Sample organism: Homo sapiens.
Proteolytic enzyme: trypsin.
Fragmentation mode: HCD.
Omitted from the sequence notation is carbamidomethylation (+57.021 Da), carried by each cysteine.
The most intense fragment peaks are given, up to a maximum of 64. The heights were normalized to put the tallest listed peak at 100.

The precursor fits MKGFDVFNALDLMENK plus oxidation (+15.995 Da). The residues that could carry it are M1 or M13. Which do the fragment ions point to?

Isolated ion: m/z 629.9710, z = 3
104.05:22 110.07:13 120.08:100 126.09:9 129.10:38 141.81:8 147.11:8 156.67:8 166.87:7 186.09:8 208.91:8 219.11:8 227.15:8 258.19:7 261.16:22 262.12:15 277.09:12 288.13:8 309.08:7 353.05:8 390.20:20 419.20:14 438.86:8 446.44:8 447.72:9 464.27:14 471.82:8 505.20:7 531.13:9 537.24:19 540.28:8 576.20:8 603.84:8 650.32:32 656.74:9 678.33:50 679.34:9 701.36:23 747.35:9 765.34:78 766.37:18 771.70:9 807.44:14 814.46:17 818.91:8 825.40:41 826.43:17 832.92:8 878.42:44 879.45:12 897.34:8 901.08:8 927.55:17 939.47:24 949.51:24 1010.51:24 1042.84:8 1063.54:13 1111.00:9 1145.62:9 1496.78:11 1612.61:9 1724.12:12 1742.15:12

Localization to M13 is in line with b6 at 678.33, y6 at 765.34 and y7 at 878.42; localization to M1 is not. The modification is assigned to M13: MKGFDVFNALDLM(ox)ENK.

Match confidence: 99%
Peaks accounted for: 104.05 (immonium M), 120.08 (immonium F), 129.10 (y1-H2O), 147.11 (y1), 186.09 (int NA), 261.16 (y2), 262.12 (int FN), 277.09 (int M(ox)E), 390.20 (y3), 419.20 (int GFDV), 537.24 (y4), 650.32 (y5), 678.33 (b6), 765.34 (y6), 825.40 (b7), 878.42 (y7)